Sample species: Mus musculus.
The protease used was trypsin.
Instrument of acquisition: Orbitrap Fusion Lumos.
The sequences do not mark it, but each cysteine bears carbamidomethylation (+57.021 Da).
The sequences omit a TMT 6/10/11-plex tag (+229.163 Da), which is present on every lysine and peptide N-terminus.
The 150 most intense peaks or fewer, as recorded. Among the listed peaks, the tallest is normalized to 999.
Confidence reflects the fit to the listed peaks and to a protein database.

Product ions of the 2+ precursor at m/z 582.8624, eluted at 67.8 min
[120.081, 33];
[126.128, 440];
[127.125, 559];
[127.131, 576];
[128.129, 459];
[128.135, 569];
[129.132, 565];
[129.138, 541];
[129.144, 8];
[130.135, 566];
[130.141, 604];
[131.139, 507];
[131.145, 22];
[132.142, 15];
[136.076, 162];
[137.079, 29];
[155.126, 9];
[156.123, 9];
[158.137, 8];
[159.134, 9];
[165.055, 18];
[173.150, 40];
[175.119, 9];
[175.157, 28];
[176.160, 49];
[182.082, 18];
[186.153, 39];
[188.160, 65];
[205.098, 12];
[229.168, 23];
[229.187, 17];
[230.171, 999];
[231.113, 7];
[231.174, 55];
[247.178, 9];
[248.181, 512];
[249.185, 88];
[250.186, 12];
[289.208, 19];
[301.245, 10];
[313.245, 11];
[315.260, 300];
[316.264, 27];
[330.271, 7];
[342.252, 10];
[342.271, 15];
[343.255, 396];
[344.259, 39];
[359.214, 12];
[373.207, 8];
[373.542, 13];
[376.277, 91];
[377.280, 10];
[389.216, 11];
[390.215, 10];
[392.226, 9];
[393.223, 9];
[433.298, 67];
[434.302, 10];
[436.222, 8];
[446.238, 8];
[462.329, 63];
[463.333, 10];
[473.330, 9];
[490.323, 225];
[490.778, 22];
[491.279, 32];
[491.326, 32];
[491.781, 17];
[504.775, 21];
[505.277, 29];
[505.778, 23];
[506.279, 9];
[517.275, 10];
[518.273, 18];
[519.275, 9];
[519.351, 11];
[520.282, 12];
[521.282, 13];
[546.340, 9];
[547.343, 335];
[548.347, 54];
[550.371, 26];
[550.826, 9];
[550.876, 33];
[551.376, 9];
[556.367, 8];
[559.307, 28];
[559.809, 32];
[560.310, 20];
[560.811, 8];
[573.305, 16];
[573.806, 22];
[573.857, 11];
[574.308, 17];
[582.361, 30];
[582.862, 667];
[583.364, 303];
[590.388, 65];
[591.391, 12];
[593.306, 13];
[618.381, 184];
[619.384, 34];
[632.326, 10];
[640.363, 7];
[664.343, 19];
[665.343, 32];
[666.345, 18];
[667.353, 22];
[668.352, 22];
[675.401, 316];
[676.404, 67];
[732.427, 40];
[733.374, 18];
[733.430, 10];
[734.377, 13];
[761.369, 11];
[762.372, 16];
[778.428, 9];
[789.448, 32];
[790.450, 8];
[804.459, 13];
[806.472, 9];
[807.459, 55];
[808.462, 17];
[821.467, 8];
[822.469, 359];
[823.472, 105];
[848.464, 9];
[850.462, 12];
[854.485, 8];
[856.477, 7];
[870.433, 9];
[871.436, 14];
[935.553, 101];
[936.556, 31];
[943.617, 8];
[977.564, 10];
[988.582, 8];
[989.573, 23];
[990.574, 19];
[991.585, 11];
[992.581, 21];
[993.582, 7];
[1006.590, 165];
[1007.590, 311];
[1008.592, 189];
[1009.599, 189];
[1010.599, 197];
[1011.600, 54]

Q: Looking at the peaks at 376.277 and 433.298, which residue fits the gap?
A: Observed 57.021, residue mass 57.021, matched to glycine (G).

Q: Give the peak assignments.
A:
- y1+ +K, 376.277
- y2+ +G, 433.298
- y7+, 822.469
- b1+ +L, 343.255
- b2+ +F, 490.323
- b3+ +G, 547.343
- b4+ +A, 618.381
- b5+ +G, 675.401
- b6+ +G, 732.427
- b7+ +G, 789.448
- a1+, 315.260
- a2+, 462.329
- a3+, 519.351
- a4+, 590.388
- parent-H2O++, 573.857
- parent++, 582.862
- internal-FG, 205.098
- F immonium, 120.081
- whole tag, 230.171
- tag reporter, 126.128
- tag reporter, 127.125
- tag reporter, 127.131
- tag reporter, 128.129
- tag reporter, 128.135
- tag reporter, 129.132
- tag reporter, 129.138
- tag reporter, 129.144
- tag reporter, 130.135
- tag reporter, 130.141
- tag reporter, 131.139
- tag reporter, 131.145
- tag reporter M+1, 132.142
- whole tag M+1, 231.174
- a1+ M+1, 316.264
- b1+ M+1, 344.259
- y1+ M+1, 377.280
- y2+ M+1, 434.302
- a2+ M+1, 463.333
- b2+ M+1, 491.326
- b3+ M+1, 548.347
- parent++ M+1, 583.364
- a4+ M+1, 591.391
- b4+ M+1, 619.384
- b5+ M+1, 676.404
- b6+ M+1, 733.430
- b7+ M+1, 790.450
- y7+ M+1, 823.472

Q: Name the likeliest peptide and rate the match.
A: LFGAGGGK [99%]

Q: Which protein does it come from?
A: Charged multivesicular body protein 4b (Chmp4b, Q9D8B3), residues 7 to 14.

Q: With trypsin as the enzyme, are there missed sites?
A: There are none.

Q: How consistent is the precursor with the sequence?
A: Since the calculated m/z is 582.8607, the error works out to +2.9 ppm.